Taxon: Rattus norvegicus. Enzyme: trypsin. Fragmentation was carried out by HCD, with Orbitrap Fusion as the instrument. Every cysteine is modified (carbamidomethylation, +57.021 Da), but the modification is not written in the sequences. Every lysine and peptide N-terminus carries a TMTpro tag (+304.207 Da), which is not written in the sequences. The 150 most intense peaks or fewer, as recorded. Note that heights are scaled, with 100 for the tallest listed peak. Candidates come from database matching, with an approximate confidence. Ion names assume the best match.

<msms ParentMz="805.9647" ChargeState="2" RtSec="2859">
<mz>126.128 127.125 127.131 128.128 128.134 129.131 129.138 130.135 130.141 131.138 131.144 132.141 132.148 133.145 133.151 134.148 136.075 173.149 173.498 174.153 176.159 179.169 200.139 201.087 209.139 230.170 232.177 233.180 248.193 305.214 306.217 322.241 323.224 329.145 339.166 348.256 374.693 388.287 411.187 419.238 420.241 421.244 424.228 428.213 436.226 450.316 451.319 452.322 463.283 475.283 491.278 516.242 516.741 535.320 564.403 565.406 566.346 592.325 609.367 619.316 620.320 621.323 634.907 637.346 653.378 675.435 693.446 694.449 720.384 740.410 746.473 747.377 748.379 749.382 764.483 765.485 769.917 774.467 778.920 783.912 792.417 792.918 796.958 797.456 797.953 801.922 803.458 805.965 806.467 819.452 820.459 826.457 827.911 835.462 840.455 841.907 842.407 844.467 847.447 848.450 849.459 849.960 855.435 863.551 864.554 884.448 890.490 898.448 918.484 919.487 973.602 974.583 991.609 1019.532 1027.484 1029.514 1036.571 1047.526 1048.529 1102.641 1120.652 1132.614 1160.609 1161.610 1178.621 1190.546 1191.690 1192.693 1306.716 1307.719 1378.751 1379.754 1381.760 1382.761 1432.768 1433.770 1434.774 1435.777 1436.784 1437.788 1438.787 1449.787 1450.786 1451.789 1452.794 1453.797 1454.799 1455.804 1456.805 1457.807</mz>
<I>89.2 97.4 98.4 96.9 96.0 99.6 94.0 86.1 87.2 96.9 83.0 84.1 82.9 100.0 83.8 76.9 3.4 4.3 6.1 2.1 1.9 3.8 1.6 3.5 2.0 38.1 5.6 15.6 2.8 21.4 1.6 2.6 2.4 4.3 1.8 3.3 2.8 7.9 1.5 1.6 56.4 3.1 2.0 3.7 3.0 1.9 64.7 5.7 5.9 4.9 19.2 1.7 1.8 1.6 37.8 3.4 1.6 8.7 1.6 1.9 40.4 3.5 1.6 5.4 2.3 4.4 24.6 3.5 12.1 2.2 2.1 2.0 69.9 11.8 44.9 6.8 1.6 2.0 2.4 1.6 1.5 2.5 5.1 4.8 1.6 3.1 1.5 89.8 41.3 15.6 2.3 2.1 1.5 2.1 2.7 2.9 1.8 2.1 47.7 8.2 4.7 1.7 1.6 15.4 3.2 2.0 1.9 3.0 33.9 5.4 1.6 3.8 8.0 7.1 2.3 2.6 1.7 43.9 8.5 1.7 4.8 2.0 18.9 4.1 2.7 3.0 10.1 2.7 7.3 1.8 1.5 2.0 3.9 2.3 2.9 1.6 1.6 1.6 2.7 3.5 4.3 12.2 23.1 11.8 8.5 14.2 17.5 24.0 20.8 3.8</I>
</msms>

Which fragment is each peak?
451.319: y1+ +K
564.403: y2+ +L
693.446: y3+ +E
764.483: y4+ +A
863.551: y5+ +V
991.609: y6+ +Q
1120.652: y7+ +E
1191.690: y8+ +A
420.241: b1+ +D
491.278: b2+ +A
620.320: b3+ +E
748.379: b4+ +Q
847.447: b5+ +V
918.484: b6+ +A
1047.526: b7+ +E
1160.609: b8+ +L
675.435: y3-H2O+
746.473: y4-H2O+
973.602: y6-H2O+
974.583: y6-NH3+
1102.641: y7-H2O+
1029.514: b7-H2O+
463.283: a2+
592.325: a3+
720.384: a4+
819.452: a5+
890.490: a6+
1019.532: a7+
1132.614: a8+
796.958: prec-H2O++
805.965: prec++
201.087: int. AE
329.145: int. AEQ
428.213: int. AEQV
305.214: cleaved tag
126.128: reporter ion
127.125: reporter ion
127.131: reporter ion
128.128: reporter ion
128.134: reporter ion
129.131: reporter ion
129.138: reporter ion
130.135: reporter ion
130.141: reporter ion
131.138: reporter ion
131.144: reporter ion
132.141: reporter ion
132.148: reporter ion
133.145: reporter ion
133.151: reporter ion
134.148: reporter ion
306.217: cleaved tag M+1
421.244: b1+ M+1
452.322: y1+ M+1
565.406: y2+ M+1
621.323: b3+ M+1
694.449: y3+ M+1
749.382: b4+ M+1
765.485: y4+ M+1
797.456: prec-H2O++ M+1
797.953: prec-H2O++ M+2
806.467: prec++ M+1
820.459: a5+ M+1
848.450: b5+ M+1
849.459: b5+ M+2
864.554: y5+ M+1
919.487: b6+ M+1
1048.529: b7+ M+1
1161.610: b8+ M+1
1192.693: y8+ M+1

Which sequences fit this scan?
DAEQVAELK
Reliability: very strong, 99%

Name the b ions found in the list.
b1, b2, b3, b4, b5, b6, b7 and b8.